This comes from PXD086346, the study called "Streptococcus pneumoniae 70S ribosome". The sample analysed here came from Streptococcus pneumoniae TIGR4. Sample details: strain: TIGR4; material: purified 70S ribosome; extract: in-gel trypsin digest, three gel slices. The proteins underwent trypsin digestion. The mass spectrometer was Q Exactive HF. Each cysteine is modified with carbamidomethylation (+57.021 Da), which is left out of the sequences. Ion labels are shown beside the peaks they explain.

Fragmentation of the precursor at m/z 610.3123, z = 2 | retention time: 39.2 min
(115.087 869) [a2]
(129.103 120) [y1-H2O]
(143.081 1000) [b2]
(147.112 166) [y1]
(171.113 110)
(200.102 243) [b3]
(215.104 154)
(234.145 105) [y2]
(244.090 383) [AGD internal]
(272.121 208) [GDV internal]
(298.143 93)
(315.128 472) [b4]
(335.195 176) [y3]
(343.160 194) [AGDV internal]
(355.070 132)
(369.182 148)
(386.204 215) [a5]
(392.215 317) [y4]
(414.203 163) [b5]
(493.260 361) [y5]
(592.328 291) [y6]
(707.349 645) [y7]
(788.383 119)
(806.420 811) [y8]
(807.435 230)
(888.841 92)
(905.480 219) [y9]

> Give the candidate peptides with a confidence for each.
AAGDVVDVTGTSK
Posterior probability: 99%
Also possible: none found

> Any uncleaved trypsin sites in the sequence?
No.

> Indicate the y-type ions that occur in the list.
y1, y2, y3, y4, y5, y6, y7, y8 and y9.

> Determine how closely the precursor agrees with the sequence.
We calculate m/z 610.3119, so the error is +0.7 ppm.

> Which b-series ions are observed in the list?
b2, b3, b4 and b5.